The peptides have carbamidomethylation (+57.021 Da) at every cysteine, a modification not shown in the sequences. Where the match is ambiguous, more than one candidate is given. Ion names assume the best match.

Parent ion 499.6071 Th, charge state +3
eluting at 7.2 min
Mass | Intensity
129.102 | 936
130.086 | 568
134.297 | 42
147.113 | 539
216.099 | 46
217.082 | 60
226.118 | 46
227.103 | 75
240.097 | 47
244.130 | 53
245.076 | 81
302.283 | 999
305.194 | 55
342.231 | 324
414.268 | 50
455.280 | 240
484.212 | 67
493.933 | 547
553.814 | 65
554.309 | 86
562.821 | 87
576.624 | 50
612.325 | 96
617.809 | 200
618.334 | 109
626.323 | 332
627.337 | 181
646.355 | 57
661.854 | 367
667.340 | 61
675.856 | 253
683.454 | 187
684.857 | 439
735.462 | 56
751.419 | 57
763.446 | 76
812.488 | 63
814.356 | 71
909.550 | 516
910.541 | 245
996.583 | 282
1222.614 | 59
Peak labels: [(147.11, "y1+ +K"), (414.27, "y4+ +PAV"), (683.45, "y6+ +LR"), (342.23, "y6++"), (812.49, "y7+ +E"), (909.55, "y8+ +P"), (455.28, "y8++"), (996.58, "y9+ +S"), (562.82, "y10++ +Q"), (627.34, "y11++ +E"), (684.86, "y12++ +D"), (244.13, "b2+ +KD"), (814.36, "b7+"), (626.32, "b11++"), (675.86, "b12++ +V"), (129.10, "y1-H2O+"), (130.09, "y1-NH3+"), (553.81, "y10-H2O++"), (554.31, "y10-NH3++"), (618.33, "y11-H2O++"), (226.12, "b2-H2O+"), (227.10, "b2-NH3+"), (484.21, "b4-NH3+"), (617.81, "b11-NH3++"), (667.34, "b12-NH3++"), (493.93, "parent-NH3+++"), (216.10, "internal QS"), (217.08, "internal DE-CO"), (245.08, "internal DE")]
Sequences that fit:
* KDEQSPELRPAVK, probability 99%
Modified residues: none
Theoretical neutral mass: 1495.7995 Da
Precursor mass error: +0.0 ppm
Explained intensity: 75%
Bond coverage: 10 of 12
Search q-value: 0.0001
Protein: Isoform L-MPZ of Myelin protein P0 (MPZ, P25189-2)
Taxon: Homo sapiens
Measured neutral mass: 1495.799 Da

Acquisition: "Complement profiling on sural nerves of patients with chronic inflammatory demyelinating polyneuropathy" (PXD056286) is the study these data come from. Sample source (organism): Homo sapiens. The sample: material: sural nerve. The digesting enzyme was trypsin. Fragment spectra were generated by HCD and measured on Q Exactive HF.